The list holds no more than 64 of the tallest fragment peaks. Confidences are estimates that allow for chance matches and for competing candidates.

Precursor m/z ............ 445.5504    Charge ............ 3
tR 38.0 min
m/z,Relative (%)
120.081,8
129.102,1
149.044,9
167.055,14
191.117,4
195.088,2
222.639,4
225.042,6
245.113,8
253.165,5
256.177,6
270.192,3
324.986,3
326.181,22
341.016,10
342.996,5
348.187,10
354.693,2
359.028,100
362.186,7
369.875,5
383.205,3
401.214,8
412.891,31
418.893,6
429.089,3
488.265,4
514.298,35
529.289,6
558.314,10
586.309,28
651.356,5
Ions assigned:
b2-NH3(2+)	120.08
int GH	195.09
y2	245.11
b2	256.18
int LR	270.19
y5(2+)	326.18
y6(2+)	354.69
b7-H3PO4(2+)	362.19
y7(2+)	383.21
y3	401.21
precursor-H3PO4(3+)	412.89
y4	514.30
b5-H3PO4	529.29
b6-H3PO4	586.31
y5	651.36
ID: RVS(+79.97)FGGHLRPE, 0.99
Molecular formula: C55H88N19O18P
Monoisotopic mass: 1333.6292 Da
Mass error: +0.1 ppm
Explained intensity: 46%
Backbone bonds with an ion: 7 of 10
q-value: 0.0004
Source protein: Proliferation marker protein Ki-67 (MKI67, P46013)
Protein positions: 505-515
Species: Homo sapiens
Measured neutral mass: 1333.629 Da

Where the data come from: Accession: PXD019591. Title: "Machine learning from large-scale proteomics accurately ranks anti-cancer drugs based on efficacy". Taxon: Homo sapiens. Recorded for this sample: material: cancer cell line. The peptides come from proteins digested with trypsin. Data acquired on Q Exactive Plus.